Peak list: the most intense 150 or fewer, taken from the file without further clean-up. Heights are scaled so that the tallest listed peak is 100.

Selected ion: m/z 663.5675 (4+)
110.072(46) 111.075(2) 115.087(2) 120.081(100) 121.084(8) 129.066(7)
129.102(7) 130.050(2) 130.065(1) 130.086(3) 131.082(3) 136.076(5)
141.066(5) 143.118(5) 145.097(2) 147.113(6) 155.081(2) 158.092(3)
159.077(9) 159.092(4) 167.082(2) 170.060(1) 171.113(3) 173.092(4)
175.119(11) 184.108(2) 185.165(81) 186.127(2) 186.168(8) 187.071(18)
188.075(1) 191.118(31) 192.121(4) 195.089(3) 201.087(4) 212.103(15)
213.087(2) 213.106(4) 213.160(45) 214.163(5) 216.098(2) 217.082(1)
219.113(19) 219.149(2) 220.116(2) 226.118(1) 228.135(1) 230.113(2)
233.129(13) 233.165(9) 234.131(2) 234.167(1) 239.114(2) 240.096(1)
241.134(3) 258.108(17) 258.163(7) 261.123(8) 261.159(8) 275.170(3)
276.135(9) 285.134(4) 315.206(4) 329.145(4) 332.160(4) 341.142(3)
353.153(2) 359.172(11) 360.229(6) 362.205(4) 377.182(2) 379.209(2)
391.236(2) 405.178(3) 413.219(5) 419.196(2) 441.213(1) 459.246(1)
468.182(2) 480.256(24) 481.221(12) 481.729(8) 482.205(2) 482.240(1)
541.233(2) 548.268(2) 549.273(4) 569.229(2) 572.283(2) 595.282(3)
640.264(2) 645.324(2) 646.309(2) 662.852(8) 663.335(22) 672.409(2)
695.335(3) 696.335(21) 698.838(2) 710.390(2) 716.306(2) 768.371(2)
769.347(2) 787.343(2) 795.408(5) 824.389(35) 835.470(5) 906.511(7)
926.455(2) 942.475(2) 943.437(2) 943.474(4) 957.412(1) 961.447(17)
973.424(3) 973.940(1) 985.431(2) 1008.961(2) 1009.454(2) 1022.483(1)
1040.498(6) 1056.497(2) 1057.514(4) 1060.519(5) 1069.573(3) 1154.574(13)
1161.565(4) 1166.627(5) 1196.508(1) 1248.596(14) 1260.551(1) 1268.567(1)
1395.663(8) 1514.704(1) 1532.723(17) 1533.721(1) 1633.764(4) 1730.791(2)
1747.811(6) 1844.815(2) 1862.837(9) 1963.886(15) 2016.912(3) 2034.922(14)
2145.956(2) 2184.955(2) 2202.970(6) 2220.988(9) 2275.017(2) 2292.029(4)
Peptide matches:
1. VLFAGEATDNTHFSTVHGATDTGFR | 0.99
Formula: C116H171N33O39; Theoretical neutral mass: 2650.2412 Da; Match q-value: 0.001; Order not fixed by the main ion series: V1-L2, G5-E6, G18-A19, G23-F24
Fragment annotation: 110.072 Imm-H; 111.075 Imm-H 13C; 120.081 Imm-F; 121.084 Imm-F 13C; 129.066 int AG; 131.082 int TG-CO; 141.066 int TG-H2O; 145.097 int AT-CO; 155.081 int AT-H2O; 158.092 y1-NH3; 159.077 int TG; 173.092 int AT; 175.119 y1; 185.165 a2; 186.168 a2 13C; 187.071 int GE; 188.075 int GE 13C; 191.118 int FA-CO; 192.121 int FA-CO 13C; 195.089 int HG; 201.087 int EA; 212.103 int GAT-H2O; 213.106 int GAT-H2O 13C; 213.160 b2; 214.163 b2 13C; 216.098 int NT; 217.082 int TD; 219.113 int FA; 220.116 int FA 13C; 230.113 int GAT; 233.165 int LF-CO; 234.167 int LF-CO 13C; 239.114 int TH; 240.096 int AGE-H2O; 258.108 int AGE; 261.159 int LF; 276.135 int FAG; 285.134 int HF; 329.145 int AGEA; 360.229 b3; 379.209 y3; 405.178 int FAGE; 468.182 int DNTH; 480.256 y4; 572.283 y11-H2O(2+); 595.282 y5; 696.335 y6; 824.389 y8; 943.437 y9-H2O; 961.447 y9; 973.940 y18-NH3(2+); 1008.961 y19-H2O(2+); 1009.454 y19-H2O(2+) 13C; 1060.519 y10; 1161.565 y11; 1248.596 y12; 1395.663 y13; 1514.704 y14-H2O; 1532.723 y14; 1533.721 y14 13C; 1633.764 y15; 1730.791 y16-NH3; 1747.811 y16; 1844.815 y17-H2O; 1862.837 y17; 1963.886 y18; 2016.912 y19-H2O; 2034.922 y19; 2145.956 y20-H2O; 2202.970 y21-H2O; 2220.988 y21; 2275.017 y22-NH3; 2292.029 y22

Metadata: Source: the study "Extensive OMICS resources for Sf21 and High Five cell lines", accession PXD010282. Species in the dataset: Spodoptera frugiperda and Trichoplusia ni. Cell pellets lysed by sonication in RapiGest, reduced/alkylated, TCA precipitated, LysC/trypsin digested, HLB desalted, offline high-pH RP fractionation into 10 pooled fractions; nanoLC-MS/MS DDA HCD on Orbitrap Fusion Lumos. The sample: strain: Sf21; material: cells; extract: tryptic peptides, high pH reversed-phase prefractionated; method: MaxQuant Andromeda peak list, HCD FTMS. Proteolytic enzyme: trypsin. Fragments with a clear isotope pattern were recalculated as singly charged ions.